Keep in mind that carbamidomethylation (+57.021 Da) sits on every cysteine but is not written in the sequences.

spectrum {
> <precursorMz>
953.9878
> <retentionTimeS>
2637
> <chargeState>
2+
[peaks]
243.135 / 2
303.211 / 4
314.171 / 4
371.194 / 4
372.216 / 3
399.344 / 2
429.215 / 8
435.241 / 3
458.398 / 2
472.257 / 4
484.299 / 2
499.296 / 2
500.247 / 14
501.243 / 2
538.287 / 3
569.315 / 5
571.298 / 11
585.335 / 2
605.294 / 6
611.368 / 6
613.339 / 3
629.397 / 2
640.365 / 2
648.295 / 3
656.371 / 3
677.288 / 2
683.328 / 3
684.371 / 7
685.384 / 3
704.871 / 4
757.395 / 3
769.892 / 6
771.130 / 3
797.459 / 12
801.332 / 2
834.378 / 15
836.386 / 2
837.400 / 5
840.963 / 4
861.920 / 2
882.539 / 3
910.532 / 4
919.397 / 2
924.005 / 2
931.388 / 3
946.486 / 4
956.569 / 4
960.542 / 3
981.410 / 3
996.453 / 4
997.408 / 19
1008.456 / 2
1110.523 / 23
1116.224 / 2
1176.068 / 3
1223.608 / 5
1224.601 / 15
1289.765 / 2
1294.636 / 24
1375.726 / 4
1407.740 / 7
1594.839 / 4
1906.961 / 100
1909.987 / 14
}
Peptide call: ALEWLALIYWDDDKR, very high
Modifications: none; Formula: C90H131N21O25; Explained intensity: 56%; Cleavages seen: 10 of 14; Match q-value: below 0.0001; Taxon: Homo sapiens; Measured neutral mass: 1905.961 Da; Order taken from the database: A1-L2, K14-R15
Marked peaks: 1906.961 (prec) | 1294.636 (y10) | 1110.523 (y8) | 834.378 (y6) | 500.247 (b4) | 797.459 (b7) | 429.215 (LEW internal) | 1407.740 (y11) | 684.371 (b6) | 1223.608 (y9) | 314.171 (b3) | 472.257 (a4) | 910.532 (b8) | 303.211 (y2) | 648.295 (y5) | 882.539 (a8) | 613.339 (b5) | 861.920 (y13(2+))

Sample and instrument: The sample originates from Homo sapiens. The study asks which factors drive structural valve deterioration of bioprosthetic heart valves fixed with ethylene glycol diglycidyl ether (EGDE) instead of glutaraldehyde. Proteomes of EGDE-treated bioprosthetic valves explanted because of structural valve deterioration were compared with native aortic valves excised for calcific aortic valve disease. Proteolysis was carried out with trypsin. MS instrument: maXis.